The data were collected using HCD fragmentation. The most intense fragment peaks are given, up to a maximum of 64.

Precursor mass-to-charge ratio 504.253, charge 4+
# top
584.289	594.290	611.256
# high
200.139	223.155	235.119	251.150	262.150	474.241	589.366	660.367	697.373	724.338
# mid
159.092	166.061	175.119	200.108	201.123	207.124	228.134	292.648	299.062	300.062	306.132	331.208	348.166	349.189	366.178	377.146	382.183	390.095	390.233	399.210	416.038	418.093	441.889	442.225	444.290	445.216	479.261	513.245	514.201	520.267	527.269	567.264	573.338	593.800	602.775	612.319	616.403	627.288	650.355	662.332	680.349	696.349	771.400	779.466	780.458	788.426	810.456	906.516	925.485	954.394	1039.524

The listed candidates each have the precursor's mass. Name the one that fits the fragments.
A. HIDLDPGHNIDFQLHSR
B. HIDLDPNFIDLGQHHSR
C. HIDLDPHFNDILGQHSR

Candidate C, HIDLDPHFNDILGQHSR. Matched b and y fragment ions: 11 for A, 11 for B and 22 for C.

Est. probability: 99%
Peak annotations: 594.290 b5; 584.289 y5; 611.256 internal-PHFND; 697.373 y6; 223.155 a2; 251.150 b2; 235.119 internal-PH; 474.241 y12+++; 724.338 internal-PHFNDI; 262.150 y2; 399.210 y3; 602.775 b10++; 442.225 y11+++ iso1; 662.332 y11++; 567.264 y5-NH3; 175.119 y1; 441.889 y11+++; 366.178 b3; 527.269 y4; 292.648 y5++; 514.201 internal-HFND; 593.800 y10++; 377.146 internal-FND; 479.261 b4; 349.189 y6++; 200.108 y3++; 348.166 b3-H2O; 207.124 internal-PH-CO; 925.485 y8; 382.183 y3-NH3; 810.456 y7; 1039.524 y9; 680.349 y6-NH3; 520.267 y9++